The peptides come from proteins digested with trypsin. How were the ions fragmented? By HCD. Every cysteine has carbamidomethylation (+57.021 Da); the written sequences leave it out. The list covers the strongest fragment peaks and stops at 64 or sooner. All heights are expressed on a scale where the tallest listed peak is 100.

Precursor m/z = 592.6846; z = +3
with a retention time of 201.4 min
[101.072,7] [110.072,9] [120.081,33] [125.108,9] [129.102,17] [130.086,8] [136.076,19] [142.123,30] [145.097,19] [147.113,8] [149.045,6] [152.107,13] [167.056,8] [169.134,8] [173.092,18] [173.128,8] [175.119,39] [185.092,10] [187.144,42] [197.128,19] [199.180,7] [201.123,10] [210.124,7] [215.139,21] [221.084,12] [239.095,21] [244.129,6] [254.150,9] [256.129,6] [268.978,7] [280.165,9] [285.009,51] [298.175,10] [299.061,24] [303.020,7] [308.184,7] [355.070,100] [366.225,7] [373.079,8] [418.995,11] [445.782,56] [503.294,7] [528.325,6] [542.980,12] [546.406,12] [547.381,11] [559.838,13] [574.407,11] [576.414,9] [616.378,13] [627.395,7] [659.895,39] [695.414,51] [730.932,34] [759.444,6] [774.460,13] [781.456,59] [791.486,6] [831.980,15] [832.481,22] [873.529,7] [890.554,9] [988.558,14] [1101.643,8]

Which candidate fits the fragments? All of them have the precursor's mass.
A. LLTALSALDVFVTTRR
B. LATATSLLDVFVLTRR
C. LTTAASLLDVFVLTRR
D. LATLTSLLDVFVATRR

Option C: LTTAASLLDVFVLTRR.

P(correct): 99%
Matched peaks: {"120.081": "F immonium", "145.097": "int. TA-CO", "173.092": "int. TA", "173.128": "int. SL-CO", "175.119": "y_1", "187.144": "a_2", "197.128": "b_2-H2O", "201.123": "int. SL", "215.139": "b_2", "244.129": "int. TAA", "298.175": "b_3-H2O", "445.782": "y_7^2+", "503.294": "y_8^2+", "528.325": "y_4-NH3", "559.838": "y_9^2+", "616.378": "y_10^2+", "627.395": "y_5-NH3", "659.895": "y_11^2+", "695.414": "y_12^2+", "730.932": "y_13^2+", "774.460": "y_6-NH3", "781.456": "y_14^2+", "791.486": "y_6", "831.980": "y_15^2+", "832.481": "y_15^2+ M+1", "873.529": "y_7-NH3", "890.554": "y_7", "988.558": "y_8-NH3", "1101.643": "y_9-NH3"}